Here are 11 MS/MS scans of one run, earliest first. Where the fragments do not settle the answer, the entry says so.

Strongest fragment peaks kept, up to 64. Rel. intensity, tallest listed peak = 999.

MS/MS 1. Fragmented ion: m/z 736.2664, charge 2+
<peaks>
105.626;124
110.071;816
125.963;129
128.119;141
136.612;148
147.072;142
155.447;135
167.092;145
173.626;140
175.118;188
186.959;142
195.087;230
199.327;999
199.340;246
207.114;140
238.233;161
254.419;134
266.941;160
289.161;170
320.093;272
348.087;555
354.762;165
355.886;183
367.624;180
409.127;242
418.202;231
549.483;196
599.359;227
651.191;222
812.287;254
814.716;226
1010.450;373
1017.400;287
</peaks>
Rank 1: no reliable match

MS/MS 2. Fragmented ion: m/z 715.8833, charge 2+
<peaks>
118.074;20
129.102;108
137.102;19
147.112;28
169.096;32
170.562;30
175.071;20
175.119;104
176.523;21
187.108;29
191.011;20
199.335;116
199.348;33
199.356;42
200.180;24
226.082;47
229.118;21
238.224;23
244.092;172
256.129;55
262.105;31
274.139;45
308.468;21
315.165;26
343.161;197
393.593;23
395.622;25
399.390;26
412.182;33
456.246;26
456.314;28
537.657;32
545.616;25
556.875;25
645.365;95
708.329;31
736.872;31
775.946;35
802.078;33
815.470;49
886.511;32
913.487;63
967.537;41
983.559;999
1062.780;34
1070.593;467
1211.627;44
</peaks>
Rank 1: none found

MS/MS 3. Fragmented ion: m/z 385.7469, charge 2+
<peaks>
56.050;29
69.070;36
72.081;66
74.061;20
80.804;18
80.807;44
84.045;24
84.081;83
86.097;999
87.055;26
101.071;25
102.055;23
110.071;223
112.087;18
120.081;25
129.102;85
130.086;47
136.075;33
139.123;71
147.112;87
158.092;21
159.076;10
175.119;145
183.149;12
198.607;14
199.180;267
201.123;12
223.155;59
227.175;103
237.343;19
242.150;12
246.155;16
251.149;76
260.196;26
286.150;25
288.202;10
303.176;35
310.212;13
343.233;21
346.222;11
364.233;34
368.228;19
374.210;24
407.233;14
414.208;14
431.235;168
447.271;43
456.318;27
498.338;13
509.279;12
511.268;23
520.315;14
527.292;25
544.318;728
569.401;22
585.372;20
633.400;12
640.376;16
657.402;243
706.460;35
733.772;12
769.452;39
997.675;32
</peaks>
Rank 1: ILGQIAR
P(correct): 0.45
Assigned peaks: y1+ (175.12); y2+ (246.16); y5+ (544.32); y6+ (657.40); b2+ (227.18); y1-NH3+ (158.09); y5-NH3+ (527.29); y6-NH3+ (640.38); a2+ (199.18); internal QI (242.15); imm. Q-NH3 (84.05); imm. L/I (86.10); imm. Q (101.07); imm. R-NH3 (112.09)

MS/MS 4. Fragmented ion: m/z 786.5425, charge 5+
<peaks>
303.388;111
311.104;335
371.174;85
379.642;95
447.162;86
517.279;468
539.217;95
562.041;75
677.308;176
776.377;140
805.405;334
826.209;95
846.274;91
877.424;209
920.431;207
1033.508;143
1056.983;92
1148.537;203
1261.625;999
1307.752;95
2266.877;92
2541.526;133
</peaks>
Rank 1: no confident match
Some peaks fit a peptide that may have been co-isolated: YM(ox)IDLDGTENKEK (2+, m/z 786.36): b2+ (311.10); b4+ (539.22); y7+ (805.41); y8+ (920.43); y10+ (1148.54); y11+ (1261.63)

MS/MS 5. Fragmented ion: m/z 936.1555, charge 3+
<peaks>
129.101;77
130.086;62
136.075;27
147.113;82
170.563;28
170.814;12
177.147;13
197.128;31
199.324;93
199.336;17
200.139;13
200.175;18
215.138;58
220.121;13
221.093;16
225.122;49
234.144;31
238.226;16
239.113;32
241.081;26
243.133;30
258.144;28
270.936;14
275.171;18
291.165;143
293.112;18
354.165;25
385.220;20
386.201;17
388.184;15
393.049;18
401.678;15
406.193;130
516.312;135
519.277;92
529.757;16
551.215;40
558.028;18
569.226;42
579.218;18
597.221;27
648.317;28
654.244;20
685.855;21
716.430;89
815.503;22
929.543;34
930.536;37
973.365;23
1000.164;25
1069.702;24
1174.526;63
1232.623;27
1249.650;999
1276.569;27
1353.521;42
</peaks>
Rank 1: no confident match

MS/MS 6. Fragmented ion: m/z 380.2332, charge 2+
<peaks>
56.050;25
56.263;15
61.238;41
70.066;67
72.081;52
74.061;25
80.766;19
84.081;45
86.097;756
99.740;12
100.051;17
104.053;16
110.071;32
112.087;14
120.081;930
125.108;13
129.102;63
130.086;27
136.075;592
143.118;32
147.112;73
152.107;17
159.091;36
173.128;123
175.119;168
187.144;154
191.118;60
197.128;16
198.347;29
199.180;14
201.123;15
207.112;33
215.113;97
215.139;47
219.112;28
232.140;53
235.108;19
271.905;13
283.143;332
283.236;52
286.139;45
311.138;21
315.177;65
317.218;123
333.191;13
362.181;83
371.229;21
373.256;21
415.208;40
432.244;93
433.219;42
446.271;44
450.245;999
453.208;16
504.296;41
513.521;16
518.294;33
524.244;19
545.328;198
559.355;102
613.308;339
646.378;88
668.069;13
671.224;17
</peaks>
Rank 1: TLIDGLK
P(correct): 0.55
Also possible: TIIDGLK (0.05)
These differ only by I and L, which have the same mass.
Assigned peaks (first sequence): y1+ (147.11); y3+ (317.22); y4+ (432.24); y5+ (545.33); b2+ (215.14); y1-H2O+ (129.10); y1-NH3+ (130.09); b2-H2O+ (197.13); a1+ (74.06); a2+ (187.14); prec-H2O++ (371.23); internal IDG (286.14); imm. K-NH3 (84.08); imm. L/I (86.10)

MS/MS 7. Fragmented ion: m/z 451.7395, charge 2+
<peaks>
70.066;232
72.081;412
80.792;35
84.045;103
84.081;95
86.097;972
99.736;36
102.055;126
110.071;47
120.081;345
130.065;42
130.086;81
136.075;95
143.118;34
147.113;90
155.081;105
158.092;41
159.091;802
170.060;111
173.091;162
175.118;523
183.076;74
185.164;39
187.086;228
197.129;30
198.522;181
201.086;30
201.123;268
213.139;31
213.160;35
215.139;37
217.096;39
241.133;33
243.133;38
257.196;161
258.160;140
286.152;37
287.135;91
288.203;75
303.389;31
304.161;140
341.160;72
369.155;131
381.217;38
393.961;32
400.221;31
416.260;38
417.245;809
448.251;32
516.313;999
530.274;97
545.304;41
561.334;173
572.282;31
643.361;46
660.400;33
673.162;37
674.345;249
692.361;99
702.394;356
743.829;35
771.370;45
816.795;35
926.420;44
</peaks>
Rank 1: EAWVIER
P(correct): 0.90
Calculated monoisotopic mass: 901.4658 Da
Share of listed intensity explained: 62%
Bond coverage: 5 of 6
Assigned peaks: y1+ (175.12); y2+ (304.16); y3+ (417.25); y4+ (516.31); y5+ (702.39); b2+ (201.09); y1-NH3+ (158.09); y2-H2O+ (286.15); y2-NH3+ (287.14); y3-NH3+ (400.22); b2-H2O+ (183.08); b3-H2O+ (369.16); a1+ (102.06); a2+ (173.09); internal VI-CO (185.16); internal VI (213.16); internal IE-CO (215.14); internal IE (243.13); imm. V (72.08); imm. E-H2O (84.05); imm. L/I (86.10); imm. W (159.09)

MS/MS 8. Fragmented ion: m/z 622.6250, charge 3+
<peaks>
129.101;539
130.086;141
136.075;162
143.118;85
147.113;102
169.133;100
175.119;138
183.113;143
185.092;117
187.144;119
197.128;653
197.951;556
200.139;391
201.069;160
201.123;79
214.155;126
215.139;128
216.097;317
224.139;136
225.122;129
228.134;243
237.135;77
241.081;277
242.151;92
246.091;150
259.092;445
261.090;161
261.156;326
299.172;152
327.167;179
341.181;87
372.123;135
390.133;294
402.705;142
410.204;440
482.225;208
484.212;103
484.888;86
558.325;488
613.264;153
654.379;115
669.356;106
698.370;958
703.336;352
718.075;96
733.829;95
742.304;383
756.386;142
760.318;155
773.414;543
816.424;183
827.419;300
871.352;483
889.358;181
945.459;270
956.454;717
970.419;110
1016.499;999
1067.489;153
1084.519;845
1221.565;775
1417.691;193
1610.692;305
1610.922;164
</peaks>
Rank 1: RHHNHHHQESFGTNK
P(correct): 0.70
Assigned peaks: y1+ (147.11); y2+ (261.16); y6++ (327.17); b6++ (410.20); b7+ (956.45); b8+ (1084.52); y1-NH3+ (130.09); b8-NH3+ (1067.49)

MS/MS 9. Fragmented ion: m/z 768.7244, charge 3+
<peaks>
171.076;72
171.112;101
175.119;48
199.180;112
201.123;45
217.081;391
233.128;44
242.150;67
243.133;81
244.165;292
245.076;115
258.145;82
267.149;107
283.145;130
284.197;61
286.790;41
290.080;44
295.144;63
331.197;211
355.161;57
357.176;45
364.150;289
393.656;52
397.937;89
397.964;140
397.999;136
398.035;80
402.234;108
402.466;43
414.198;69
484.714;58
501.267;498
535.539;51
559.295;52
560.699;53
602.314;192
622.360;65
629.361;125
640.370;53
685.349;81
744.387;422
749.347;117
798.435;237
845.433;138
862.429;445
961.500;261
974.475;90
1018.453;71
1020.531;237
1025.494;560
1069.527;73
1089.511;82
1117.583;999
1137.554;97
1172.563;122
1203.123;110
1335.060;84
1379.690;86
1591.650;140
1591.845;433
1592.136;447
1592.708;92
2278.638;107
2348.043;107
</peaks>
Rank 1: none found
Some peaks fit a peptide that may have been co-isolated: TDFFYIM(ox)TPEQK (2+, m/z 768.36): b2+ (217.08); b3+ (364.15); y4+ (501.27); y5+ (602.31); y6+ (749.35); y7+ (862.43); y8+ (1025.49); y9+ (1172.56)

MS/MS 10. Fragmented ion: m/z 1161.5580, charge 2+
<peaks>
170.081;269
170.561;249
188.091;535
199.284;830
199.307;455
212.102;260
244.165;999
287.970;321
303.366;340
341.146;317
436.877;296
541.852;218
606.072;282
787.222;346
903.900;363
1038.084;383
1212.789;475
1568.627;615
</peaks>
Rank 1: unidentified

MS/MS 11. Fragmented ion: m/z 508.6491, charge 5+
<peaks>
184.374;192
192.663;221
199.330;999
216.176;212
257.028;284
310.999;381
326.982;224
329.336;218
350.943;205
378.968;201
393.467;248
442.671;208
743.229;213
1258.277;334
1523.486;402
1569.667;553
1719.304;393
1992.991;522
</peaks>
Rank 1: unidentified

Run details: The sample originates from Schistosoma mansoni. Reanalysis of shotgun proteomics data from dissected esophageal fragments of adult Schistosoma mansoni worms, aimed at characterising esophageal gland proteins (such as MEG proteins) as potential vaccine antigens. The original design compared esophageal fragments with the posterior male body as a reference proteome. Digested with trypsin. For these measurements the instrument was Q Exactive HF.